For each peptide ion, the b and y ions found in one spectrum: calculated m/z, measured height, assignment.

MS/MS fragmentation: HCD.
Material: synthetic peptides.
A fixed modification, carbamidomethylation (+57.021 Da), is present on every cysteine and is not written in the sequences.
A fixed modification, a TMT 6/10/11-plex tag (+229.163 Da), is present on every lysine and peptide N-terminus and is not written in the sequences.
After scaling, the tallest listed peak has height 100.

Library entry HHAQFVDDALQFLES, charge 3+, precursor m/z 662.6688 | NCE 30
106.050 (2%) [y1] 235.092 (4%) [y2] 348.177 (2%) [y3] 352.195 (3%) [b4²⁺] 367.229 (1%) [b1]
425.730 (5%) [b5²⁺] 475.264 (5%) [b6²⁺] 504.288 (2%) [b2] 532.777 (5%) [b7²⁺] 575.325 (3%) [b3]
590.291 (34%) [b8²⁺] 625.809 (100%) [b9²⁺] 682.351 (33%) [b10²⁺] 703.384 (3%) [b4] 746.381 (59%) [b11²⁺]
819.915 (10%) [b12²⁺] 850.452 (1%) [b5] 949.521 (2%) [b6] 1363.696 (1%) [b10]

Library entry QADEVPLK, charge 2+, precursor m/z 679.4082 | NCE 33
358.229 (37%) [b1] 376.276 (33%) [y1] 429.266 (14%) [b2] 489.360 (3%) [y2] 544.293 (49%) [b3]
586.413 (100%) [y3] 673.335 (54%) [b4] 685.481 (16%) [y4] 772.404 (48%) [b5] 814.524 (17%) [y5]
869.457 (2%) [b6] 929.551 (7%) [y6] 982.541 (4%) [b7] 1000.588 (12%) [y7]

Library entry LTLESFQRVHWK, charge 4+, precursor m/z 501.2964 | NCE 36
281.681 (2%) [y2²⁺] 343.254 (27%) [b1] 350.211 (7%) [y3²⁺] 376.276 (51%) [y1] 410.575 (5%) [y7³⁺]
439.586 (13%) [y8³⁺] 444.302 (86%) [b2] 477.795 (10%) [y5²⁺] 482.600 (3%) [y9³⁺] 541.825 (36%) [y6²⁺]
542.970 (2%) [b11³⁺] 557.386 (57%) [b3] 562.355 (53%) [y2] 602.848 (36%) [b8²⁺] 615.359 (41%) [y7²⁺]
652.382 (13%) [b9²⁺] 658.875 (100%) [y8²⁺] 686.429 (34%) [b4] 699.414 (10%) [y3] 720.912 (25%) [b10²⁺]
723.396 (39%) [y9²⁺] 773.461 (12%) [b5] 779.938 (4%) [y10²⁺] 798.482 (7%) [y4] 830.462 (4%) [y11²⁺]
920.529 (2%) [b6] 1048.588 (1%) [b7]

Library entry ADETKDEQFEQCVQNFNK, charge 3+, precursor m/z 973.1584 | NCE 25
301.207 (7%) [b1] 376.276 (40%) [y1] 416.234 (30%) [b2] 490.319 (42%) [y2] 502.295 (5%) [b5²⁺]
545.277 (10%) [b3] 559.808 (100%) [b6²⁺] 624.330 (33%) [b7²⁺] 633.827 (4%) [y8²⁺] 637.387 (31%) [y3]
646.325 (4%) [b4] 688.359 (31%) [b8²⁺] 751.430 (53%) [y4] 761.893 (38%) [b9²⁺] 771.882 (4%) [y10²⁺]
826.414 (77%) [b10²⁺] 879.489 (71%) [y5] 890.444 (65%) [b11²⁺] 970.459 (75%) [b12²⁺] 978.557 (28%) [y6]
1003.582 (11%) [b5] 1019.993 (90%) [b13²⁺] 1084.023 (58%) [b14²⁺] 1118.609 (10%) [b6] 1136.575 (8%) [y14²⁺]
1138.588 (31%) [y7] 1141.044 (33%) [b15²⁺] 1187.099 (14%) [y15²⁺] 1214.578 (33%) [b16²⁺] 1251.620 (25%) [y16²⁺]
1266.646 (21%) [y8] 1271.600 (27%) [b17²⁺] 1309.134 (12%) [y17²⁺] 1375.711 (6%) [b8] 1395.689 (12%) [y9]
1522.779 (4%) [b9] 1542.757 (8%) [y10] 1651.822 (6%) [b10] 1799.858 (9%) [y12]

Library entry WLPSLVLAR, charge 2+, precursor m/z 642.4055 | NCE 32
175.119 (43%) [y1] 246.156 (4%) [y2] 359.240 (3%) [y3] 416.250 (63%) [b1] 458.309 (2%) [y4]
529.334 (72%) [b2] 571.393 (2%) [y5] 626.386 (1%) [b3] 658.425 (3%) [y6] 713.418 (9%) [b4]
755.477 (100%) [y7] 826.502 (30%) [b5] 868.561 (51%) [y8] 925.571 (36%) [b6] 1038.655 (17%) [b7]
1109.692 (17%) [b8]